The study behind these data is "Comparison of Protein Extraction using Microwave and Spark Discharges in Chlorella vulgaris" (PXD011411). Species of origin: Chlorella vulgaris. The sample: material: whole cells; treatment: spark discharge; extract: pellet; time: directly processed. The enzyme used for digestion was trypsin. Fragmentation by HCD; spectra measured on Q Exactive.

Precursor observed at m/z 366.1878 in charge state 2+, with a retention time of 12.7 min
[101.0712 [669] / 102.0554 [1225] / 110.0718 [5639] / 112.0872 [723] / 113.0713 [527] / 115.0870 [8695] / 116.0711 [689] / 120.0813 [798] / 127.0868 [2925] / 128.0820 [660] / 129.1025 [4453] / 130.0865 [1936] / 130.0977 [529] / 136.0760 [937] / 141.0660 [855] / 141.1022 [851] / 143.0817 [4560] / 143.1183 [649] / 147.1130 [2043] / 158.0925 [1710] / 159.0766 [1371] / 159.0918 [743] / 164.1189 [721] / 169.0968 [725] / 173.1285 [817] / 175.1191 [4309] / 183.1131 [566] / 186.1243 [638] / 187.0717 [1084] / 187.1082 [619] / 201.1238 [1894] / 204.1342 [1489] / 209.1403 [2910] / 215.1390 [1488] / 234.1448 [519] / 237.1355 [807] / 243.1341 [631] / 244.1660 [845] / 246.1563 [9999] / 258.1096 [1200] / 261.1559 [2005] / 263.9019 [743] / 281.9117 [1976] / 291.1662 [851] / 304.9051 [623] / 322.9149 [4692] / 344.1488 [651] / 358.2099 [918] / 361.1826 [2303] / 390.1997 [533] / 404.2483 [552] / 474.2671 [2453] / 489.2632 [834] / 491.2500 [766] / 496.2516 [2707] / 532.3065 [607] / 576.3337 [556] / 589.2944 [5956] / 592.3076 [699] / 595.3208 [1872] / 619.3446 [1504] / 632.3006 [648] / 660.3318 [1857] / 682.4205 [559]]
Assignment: AADLDAR (likely, 65%); or AADIDAR (long shot, 35%)
Observed mass: 730.361 Da
Fragment ions for the first candidate:
m/z 112.0872: R-NH3 immonium
m/z 115.0870: a2
m/z 143.0817: b2
m/z 158.0925: y1-NH3
m/z 175.1191: y1
m/z 246.1563: y2
m/z 258.1096: b3
m/z 361.1826: y3
m/z 474.2671: y4
m/z 589.2944: y5
m/z 660.3318: y6